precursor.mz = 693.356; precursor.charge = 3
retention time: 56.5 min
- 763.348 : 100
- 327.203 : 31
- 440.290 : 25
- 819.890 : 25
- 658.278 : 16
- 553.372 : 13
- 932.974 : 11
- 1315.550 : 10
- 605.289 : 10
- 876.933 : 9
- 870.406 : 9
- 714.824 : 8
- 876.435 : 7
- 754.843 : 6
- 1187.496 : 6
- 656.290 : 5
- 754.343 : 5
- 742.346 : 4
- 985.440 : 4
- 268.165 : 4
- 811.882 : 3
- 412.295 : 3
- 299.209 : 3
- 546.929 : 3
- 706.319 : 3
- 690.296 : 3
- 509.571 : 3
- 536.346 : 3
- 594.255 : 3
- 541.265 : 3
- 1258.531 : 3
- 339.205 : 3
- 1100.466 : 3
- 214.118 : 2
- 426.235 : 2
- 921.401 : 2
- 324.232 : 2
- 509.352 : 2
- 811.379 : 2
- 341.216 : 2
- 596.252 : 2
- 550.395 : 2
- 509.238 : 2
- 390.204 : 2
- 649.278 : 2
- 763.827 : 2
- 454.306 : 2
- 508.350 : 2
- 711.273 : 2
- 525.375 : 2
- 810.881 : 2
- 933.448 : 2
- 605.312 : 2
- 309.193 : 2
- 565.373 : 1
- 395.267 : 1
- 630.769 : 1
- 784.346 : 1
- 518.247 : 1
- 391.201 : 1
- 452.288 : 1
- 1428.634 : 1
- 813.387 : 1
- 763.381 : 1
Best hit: NVLLLPIGASDDGAHSQNEK [0.99]
Mods: none
Elemental formula: C88H144N26O32
Theoretical neutral mass: 2077.0440 Da
Intensity explained: 88%
Backbone bonds with an ion: 15 of 19
Measured neutral mass: 2077.046 Da
Assignments: 214.12 b_2; 268.17 int. PIG; 299.21 a_3; 309.19 b_3-18; 324.23 int. LLP; 327.20 b_3; 339.21 int. PIGA; 390.20 y_3; 412.30 a_4; 426.24 int. PIGAS; 440.29 b_4; 525.38 a_5; 536.35 b_5-17; 541.27 int. PIGASD; 553.37 b_5; 594.26 y_11^2+; 605.29 y_5; 649.28 y_13-18^2+; 658.28 y_13^2+; 706.32 y_14-17^2+; 714.82 y_14^2+; 742.35 y_6; 754.34 y_15-18^2+; 754.84 y_15-17^2+; 763.35 y_15^2+; 810.88 y_16-18^2+; 811.38 y_16-17^2+; 811.88 y_16-17^2+ isotope; 813.39 y_7; 819.89 y_16^2+; 870.41 y_8; 876.44 y_17^2+; 876.93 y_17^2+ isotope; 932.97 y_18^2+; 985.44 y_9; 1100.47 y_10; 1187.50 y_11; 1258.53 y_12; 1315.55 y_13; 1428.63 y_14

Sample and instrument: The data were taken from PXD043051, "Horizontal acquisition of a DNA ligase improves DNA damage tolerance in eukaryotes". The sample comes from Adineta vaga. Sample details: material: whole animal soluble protein extract. Protease: trypsin. What were the spectra measured on? timsTOF Pro.